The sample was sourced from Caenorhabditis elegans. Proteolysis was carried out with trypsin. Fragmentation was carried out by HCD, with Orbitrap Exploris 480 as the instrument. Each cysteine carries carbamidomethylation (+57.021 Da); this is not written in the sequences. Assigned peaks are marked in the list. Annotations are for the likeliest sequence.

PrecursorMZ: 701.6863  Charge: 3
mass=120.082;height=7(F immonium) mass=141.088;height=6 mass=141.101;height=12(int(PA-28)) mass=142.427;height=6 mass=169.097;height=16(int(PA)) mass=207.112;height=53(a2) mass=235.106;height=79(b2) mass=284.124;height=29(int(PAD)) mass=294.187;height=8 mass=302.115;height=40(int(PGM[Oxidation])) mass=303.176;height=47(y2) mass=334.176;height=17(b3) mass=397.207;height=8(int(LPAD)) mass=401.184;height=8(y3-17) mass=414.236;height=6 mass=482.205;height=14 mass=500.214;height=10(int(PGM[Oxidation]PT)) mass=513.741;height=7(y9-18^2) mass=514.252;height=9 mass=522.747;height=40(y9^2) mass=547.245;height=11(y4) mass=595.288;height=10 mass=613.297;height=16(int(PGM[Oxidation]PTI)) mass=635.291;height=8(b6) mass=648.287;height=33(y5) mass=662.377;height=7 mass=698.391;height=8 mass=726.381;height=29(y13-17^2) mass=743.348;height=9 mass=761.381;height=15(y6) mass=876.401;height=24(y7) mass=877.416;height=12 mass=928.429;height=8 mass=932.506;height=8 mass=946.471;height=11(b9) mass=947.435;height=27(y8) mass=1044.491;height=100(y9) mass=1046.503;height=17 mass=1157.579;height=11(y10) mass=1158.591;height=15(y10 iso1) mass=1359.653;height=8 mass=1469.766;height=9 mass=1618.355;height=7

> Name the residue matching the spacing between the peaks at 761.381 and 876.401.
The residue matching the gap of 115.020 is aspartate (D), residue mass 115.027.

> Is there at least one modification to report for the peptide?
Yes, the peptide carries oxidation on M6.

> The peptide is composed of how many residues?
Length: 19 residues.

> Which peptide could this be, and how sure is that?
SFVPGM[Oxidation]PTILPADLTEDQR, 99%

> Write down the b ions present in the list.
b2, b3, b6 and b9.

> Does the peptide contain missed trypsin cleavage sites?
Zero.

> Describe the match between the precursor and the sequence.
Against the calculated m/z of 701.6857, the error is +0.8 ppm.

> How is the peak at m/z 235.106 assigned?
The identity of the m/z 235.106 peak is b2: the first 2 residues (SF), charge 1+.